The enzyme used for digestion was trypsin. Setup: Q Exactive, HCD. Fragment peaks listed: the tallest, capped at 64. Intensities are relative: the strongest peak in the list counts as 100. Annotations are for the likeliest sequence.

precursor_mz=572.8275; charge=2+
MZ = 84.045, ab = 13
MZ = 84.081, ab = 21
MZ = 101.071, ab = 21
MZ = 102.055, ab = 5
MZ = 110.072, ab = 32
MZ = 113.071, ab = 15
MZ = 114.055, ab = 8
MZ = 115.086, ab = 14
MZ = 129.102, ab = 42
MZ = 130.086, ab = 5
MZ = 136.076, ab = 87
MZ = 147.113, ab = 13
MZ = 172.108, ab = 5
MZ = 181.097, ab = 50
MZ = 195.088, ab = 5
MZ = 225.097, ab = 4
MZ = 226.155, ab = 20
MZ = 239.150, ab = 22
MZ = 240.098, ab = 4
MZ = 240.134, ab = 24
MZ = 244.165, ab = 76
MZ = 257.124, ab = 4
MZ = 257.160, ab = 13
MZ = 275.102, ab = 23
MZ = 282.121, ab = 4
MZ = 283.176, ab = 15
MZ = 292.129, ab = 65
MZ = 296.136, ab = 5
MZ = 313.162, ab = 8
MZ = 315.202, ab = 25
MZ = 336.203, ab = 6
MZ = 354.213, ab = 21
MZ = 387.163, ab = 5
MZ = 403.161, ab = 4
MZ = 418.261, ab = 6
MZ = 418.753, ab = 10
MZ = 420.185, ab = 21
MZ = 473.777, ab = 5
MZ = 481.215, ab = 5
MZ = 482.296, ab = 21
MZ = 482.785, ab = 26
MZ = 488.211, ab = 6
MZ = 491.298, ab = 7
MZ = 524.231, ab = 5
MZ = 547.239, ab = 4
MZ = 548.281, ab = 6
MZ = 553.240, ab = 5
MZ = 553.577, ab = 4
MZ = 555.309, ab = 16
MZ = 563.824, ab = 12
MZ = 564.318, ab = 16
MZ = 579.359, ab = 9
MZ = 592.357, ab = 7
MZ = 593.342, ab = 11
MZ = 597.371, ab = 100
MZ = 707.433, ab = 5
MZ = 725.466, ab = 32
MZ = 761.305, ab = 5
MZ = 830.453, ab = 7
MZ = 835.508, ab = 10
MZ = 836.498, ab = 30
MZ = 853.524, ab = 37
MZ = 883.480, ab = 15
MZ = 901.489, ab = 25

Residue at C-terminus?
The residue is lysine (K).

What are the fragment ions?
[(597.371, "y6+"), (136.076, "Imm-Y"), (244.165, "y2+"), (292.129, "b2+"), (129.102, "y1-H2O+"), (853.524, "y8+"), (725.466, "y7+"), (836.498, "y8-NH3+"), (482.785, "y9-NH3++"), (901.489, "b8+"), (315.202, "y3+"), (275.102, "b2-NH3+"), (354.213, "int. QKP"), (420.185, "b3+"), (84.081, "Imm-K-NH3"), (101.071, "Imm-Q"), (226.155, "y2-H2O+"), (564.318, "precursor-NH3++"), (283.176, "int. KPG"), (883.480, "b8-H2O+"), (84.045, "Imm-Q-NH3"), (147.113, "y1+"), (257.160, "int. QK"), (563.824, "precursor-H2O++"), (418.753, "y8-NH3++"), (491.298, "y9++"), (830.453, "b7+"), (548.281, "b4+"), (130.086, "y1-NH3+"), (257.124, "int. QQ"), (403.161, "b3-NH3+")]

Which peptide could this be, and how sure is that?
* YQQKPGKAPK (very high)

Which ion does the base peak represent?
What appears at m/z 597.371 is y6+, namely the last 6 residues (PGKAPK), charge 1+.

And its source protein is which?
Immunoglobulin kappa light chain (P0DOX7), residues 36 to 45; it is shared, with other genes numbering 10.

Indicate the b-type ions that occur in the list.
b2, b3, b4, b7 and b8.

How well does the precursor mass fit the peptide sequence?
We calculate m/z 572.8273, so the error is +0.4 ppm.